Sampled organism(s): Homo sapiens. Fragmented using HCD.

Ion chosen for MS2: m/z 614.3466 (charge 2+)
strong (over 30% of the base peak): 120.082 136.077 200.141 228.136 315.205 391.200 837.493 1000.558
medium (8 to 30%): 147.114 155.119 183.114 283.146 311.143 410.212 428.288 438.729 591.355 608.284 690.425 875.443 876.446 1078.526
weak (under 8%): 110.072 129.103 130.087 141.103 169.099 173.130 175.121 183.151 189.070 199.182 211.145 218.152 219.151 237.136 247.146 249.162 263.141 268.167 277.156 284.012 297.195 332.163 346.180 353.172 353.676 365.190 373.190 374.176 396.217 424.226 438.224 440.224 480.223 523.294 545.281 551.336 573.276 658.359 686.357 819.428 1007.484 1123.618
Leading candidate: NLYFVYLPAK (near certain, 99%)
Modifications: none; Calculated monoisotopic mass: 1226.6699 Da; Precursor error: +7.1 ppm; Species: Homo sapiens; Neutral mass: 1226.679 Da
Assigned peaks:
| m/z | ion |
|---|---|
| 120.082 | F immonium |
| 129.103 | y_1-H2O |
| 130.087 | y_1-NH3 |
| 136.077 | Y immonium |
| 141.103 | int. PA-CO |
| 147.114 | y_1 |
| 169.099 | int. PA |
| 183.151 | int. LP-CO |
| 200.141 | a_2 |
| 211.145 | int. LP |
| 218.152 | y_2 |
| 219.151 | int. FV-CO |
| 228.136 | b_2 |
| 247.146 | int. FV |
| 249.162 | int. LY-CO |
| 263.141 | int. VY |
| 277.156 | int. LY |
| 283.146 | int. YF-CO |
| 297.195 | y_3-H2O |
| 311.143 | int. YF |
| 315.205 | y_3 |
| 373.190 | b_3-H2O |
| 374.176 | b_3-NH3 |
| 391.200 | b_3 |
| 410.212 | int. YFV |
| 424.226 | int. LYF |
| 428.288 | y_4 |
| 523.294 | int. LYFV |
| 573.276 | int. YFVY |
| 591.355 | y_5 |
| 690.425 | y_6 |
| 837.493 | y_7 |
| 1000.558 | y_8 |